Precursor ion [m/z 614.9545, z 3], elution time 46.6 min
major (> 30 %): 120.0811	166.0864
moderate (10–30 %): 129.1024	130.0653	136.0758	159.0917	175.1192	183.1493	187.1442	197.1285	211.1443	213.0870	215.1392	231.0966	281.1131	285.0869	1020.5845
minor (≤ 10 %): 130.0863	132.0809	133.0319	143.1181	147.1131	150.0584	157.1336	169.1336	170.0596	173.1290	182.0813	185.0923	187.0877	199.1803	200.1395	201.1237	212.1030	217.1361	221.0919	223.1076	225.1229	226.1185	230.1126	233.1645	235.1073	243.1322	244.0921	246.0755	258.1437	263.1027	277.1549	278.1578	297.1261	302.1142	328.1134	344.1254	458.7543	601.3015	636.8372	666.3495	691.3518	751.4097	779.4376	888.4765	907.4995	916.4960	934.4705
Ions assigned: {"y(1)": 166.0864, "y(2)": 281.1131, "b(2)": 212.1030, "b(6)": 691.3518, "b(8)": 934.4705, "y(2)-H2O": 263.1027, "int(DPD)": 328.1134, "int(PDM)": 344.1254, "immonium F": 120.0811, "immonium W": 159.0917}
Top candidate: NPQTHLKDPDMVWDF
Posterior probability: 0.75
Alternative assignments: something else (0.25)
Measured neutral mass: 1841.842 Da

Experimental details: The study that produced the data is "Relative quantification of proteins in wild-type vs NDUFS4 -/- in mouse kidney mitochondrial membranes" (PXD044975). organism=Mus musculus. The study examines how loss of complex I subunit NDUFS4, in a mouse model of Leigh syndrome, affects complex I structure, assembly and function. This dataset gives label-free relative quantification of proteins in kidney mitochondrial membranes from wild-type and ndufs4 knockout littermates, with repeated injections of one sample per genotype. Conditions of this sample: material: kidney mitochondrial membranes; genotype: Ndufs4 knockout (-/-); health: Leigh syndrome model; time: age 4-5 weeks. Protein digestion was performed with trypsin. The spectra come from Q Exactive HF, and fragmentation was by HCD.